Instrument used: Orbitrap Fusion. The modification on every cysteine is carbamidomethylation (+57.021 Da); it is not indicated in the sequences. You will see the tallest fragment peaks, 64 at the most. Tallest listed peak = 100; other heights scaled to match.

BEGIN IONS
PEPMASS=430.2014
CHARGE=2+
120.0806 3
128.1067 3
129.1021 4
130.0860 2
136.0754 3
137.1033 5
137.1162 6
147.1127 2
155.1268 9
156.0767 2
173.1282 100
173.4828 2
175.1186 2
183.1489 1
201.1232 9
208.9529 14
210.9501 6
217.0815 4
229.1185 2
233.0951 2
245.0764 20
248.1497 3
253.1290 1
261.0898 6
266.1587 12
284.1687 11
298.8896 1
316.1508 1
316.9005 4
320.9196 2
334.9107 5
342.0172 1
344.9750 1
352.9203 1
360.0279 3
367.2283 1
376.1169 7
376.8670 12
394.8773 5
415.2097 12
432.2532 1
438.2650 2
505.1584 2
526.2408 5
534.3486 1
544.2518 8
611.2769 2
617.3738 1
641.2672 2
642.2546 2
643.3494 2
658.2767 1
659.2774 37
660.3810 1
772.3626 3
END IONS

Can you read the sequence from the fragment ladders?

A neutral mass of 858.388 Da follows from the precursor at m/z 430.2014 with charge 2+.

y ladder from the C-terminus, baseline water + proton = 19.018:
y1 155.1268: +136.1090 = K(+8.01)
y2 284.1687: +129.0419 = E
y3 415.2097: +131.0410 = M
y4 544.2518: +129.0421 = E
y5 659.2774: +115.0256 = D
y6 772.3626: +113.0852 = L/I
Subtracting the last y ion from MH+: 87.03 = S

The b ions, taken from the N-terminus, build up from a proton (1.007):
b2 201.1232: +200.1159 = a gap consistent with L/I + S, or T + V
b3 316.1508: +115.0276 = D

Record: peptide SLDEMEK[Label:13C(6)15N(2)], matched; mass 858.388 Da, calculated. Note that the steps do not separate L from I.

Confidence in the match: 0.99
Peak labels:
173.1282  a2
659.2774  y5
245.0764  int DE
415.2097  y3
266.1587  y2-H2O
284.1687  y2
201.1232  b2
155.1268  y1
544.2518  y4
376.1169  int DEM
261.0898  int EM
137.1162  y1-H2O
526.2408  y4-H2O
217.0815  int DE-CO
772.3626  y6
642.2546  y5-NH3
505.1584  int DEME
233.0951  int EM-CO
229.1185  int LD
641.2672  y5-H2O
316.1508  b3